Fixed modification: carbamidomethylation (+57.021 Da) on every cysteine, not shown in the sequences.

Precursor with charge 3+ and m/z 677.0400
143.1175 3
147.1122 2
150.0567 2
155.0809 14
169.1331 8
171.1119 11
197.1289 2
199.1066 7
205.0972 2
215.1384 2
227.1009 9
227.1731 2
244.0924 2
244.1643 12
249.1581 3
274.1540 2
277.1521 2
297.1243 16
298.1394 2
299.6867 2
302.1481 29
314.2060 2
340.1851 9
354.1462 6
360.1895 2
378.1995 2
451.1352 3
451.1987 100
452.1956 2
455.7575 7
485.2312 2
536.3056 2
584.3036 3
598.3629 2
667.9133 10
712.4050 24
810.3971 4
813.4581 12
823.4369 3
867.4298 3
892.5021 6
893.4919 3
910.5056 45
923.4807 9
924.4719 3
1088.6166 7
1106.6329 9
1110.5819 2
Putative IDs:
1. GIVN[Deamidated]GAAPELPVPTGGPVVGAR - more likely than not
Observed mass: 2028.098 Da
Identified fragments:
m/z 143.12: a(2)
m/z 171.11: b(2)
m/z 244.09: int(N[Deamidated]GA)
m/z 298.14: int(APE)
m/z 299.69: y(6)(2+)
m/z 340.19: int(PEL)
m/z 455.76: y(10)(2+)
m/z 536.31: int(PELPV)
m/z 584.30: b(7)
m/z 598.36: y(6)
m/z 712.41: y(8)
m/z 810.40: b(9)
m/z 813.46: y(9)
m/z 892.50: y(10)-H2O
m/z 893.49: y(10)-NH3
m/z 910.51: y(10)
m/z 923.48: b(10)
m/z 1088.62: y(12)-H2O
m/z 1106.63: y(12)

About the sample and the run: Species listed for the study: Macaca mulatta and Rattus norvegicus. Recorded for this sample: material: dorsolateral prefrontal cortex; time: 7 years of age; age group: young; extract: heat-stable fraction, total lysate (unenriched). The proteins had been digested by trypsin. Instrument for these spectra: Q Exactive.